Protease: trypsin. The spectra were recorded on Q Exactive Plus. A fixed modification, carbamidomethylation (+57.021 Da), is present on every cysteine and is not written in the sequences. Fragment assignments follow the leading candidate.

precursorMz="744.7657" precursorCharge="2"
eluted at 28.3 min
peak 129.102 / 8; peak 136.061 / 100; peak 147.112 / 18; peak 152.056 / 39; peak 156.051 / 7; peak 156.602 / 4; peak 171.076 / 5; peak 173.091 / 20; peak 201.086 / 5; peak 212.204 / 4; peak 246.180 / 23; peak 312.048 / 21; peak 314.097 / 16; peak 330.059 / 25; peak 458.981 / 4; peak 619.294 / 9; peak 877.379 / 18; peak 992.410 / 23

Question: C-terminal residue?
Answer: K, lysine.

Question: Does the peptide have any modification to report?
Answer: The answer is yes: phosphorylation on S3.

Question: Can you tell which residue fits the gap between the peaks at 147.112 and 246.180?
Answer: The two peaks differ by 99.068; this matches valine (V), residue mass 99.068.

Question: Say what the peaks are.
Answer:
147.112,y1 +K
246.180,y2 +V
619.294,y5 +EED
877.379,y7 +EE
992.410,y8 +D
201.086,b2 +AE
129.102,y1-H2O
173.091,a2

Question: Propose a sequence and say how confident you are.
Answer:
#1 AES[Phospho]EDEEEEDVK, probability 99%

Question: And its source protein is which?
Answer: Nucleophosmin (NPM1, P06748), residues 123 to 134.

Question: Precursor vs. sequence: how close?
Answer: The m/z should be 744.7667 in theory, so the error is -1.4 ppm.